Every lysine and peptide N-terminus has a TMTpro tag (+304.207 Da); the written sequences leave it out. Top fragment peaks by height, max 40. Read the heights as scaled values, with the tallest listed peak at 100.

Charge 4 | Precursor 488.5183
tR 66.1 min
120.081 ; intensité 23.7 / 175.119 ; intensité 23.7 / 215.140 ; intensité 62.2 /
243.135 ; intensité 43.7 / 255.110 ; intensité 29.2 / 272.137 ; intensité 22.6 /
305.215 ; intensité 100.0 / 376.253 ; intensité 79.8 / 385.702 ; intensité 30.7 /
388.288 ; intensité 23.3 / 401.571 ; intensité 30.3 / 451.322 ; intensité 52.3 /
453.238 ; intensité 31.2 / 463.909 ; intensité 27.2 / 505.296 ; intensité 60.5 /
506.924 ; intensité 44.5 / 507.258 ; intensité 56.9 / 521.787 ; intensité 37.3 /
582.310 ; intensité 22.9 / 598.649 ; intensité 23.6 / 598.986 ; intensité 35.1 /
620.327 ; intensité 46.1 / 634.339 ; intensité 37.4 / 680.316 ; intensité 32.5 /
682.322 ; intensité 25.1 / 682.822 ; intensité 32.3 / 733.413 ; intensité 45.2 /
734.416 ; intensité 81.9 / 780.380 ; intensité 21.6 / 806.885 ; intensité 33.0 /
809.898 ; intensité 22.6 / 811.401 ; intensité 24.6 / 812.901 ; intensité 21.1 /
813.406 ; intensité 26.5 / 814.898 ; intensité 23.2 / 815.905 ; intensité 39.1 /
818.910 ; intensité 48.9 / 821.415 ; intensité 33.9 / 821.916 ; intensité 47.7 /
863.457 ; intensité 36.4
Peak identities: 451.32 -> y1+ | 401.57 -> y6+++ | 376.25 -> b1+ | 505.30 -> b2+ | 634.34 -> b3+ | 453.24 -> b5++ | 120.08 -> immonium F | 305.22 -> whole tag
Sequence: AEEDRYFREK
Certainty: 99%
Other candidates: none
PTMs: only the fixed ones | Calculated mass: 1950.0456 Da | Backbone bonds with an ion: 6 of 9 | Protein match: ATPase inhibitor, mitochondrial (Atp5if1, O35143) | Protein positions: 53-62 | Organism: Mus musculus | Neutral mass: 1950.044 Da

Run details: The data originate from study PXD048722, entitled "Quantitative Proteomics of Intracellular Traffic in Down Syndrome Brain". Species: Mus musculus. Sample details: strain: Ts65Dn x B6C3F1 offspring; material: cerebral cortex synaptic fraction; extract: Triton-insoluble synaptic fraction. The sample was digested using trypsin. Recorded on Orbitrap Fusion.